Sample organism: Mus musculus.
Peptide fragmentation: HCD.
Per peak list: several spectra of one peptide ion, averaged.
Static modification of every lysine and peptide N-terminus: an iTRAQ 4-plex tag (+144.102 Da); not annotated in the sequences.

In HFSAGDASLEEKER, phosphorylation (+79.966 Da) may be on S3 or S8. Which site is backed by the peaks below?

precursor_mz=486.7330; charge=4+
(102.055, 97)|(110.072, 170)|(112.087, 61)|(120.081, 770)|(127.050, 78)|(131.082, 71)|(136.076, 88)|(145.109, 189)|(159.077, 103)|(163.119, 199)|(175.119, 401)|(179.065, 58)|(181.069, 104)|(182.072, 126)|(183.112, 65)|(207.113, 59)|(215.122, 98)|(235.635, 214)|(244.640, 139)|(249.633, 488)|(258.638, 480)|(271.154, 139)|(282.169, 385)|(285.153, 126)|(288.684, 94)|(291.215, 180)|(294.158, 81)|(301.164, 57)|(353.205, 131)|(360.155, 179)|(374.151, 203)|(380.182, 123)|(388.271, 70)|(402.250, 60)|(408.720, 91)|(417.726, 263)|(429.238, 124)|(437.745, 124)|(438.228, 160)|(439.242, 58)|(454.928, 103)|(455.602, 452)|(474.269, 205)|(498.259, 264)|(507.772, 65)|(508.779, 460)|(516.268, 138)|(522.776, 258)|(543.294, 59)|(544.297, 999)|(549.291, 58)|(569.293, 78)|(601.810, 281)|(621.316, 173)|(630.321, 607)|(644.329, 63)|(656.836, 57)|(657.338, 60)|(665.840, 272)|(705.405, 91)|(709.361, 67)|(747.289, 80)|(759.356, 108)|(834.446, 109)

The site of modification is S8; the peptide is HFSAGDAS[+79.9663]LEEKER. The modification must be on S8, not on S3, to fit b3++ at 258.638, b6++ at 380.182 and b3 at 516.268.

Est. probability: 0.99
Ion assignments: imm. E = 102.055 | imm. H = 110.072 | imm. R-NH3 = 112.087 | imm. F = 120.081 | internal SA-CO = 131.082 | cleaved tag = 145.109 | internal SA = 159.077 | y1 = 175.119 | b2++ = 215.122 | b3-H2O++ = 249.633 | b3++ = 258.638 | b1 = 282.169 | b4-H2O++ = 285.153 | y3++ = 288.684 | b4++ = 294.158 | y4++ = 353.205 | b6++ = 380.182 | internal EK = 402.250 | y5-H2O++ = 408.720 | y5++ = 417.726 | b2 = 429.238 | y6++ = 474.269 | b3-H2O = 498.259 | y7-H3PO4++ = 508.779 | b3 = 516.268 | y8-H3PO4++ = 544.297 | b4-H2O = 569.293 | y9-H3PO4++ = 601.810 | y10-H3PO4++ = 630.321 | b5 = 644.329 | y11-H3PO4++ = 665.840 | y4 = 705.405 | y12-H3PO4++ = 709.361 | b6 = 759.356 | y5 = 834.446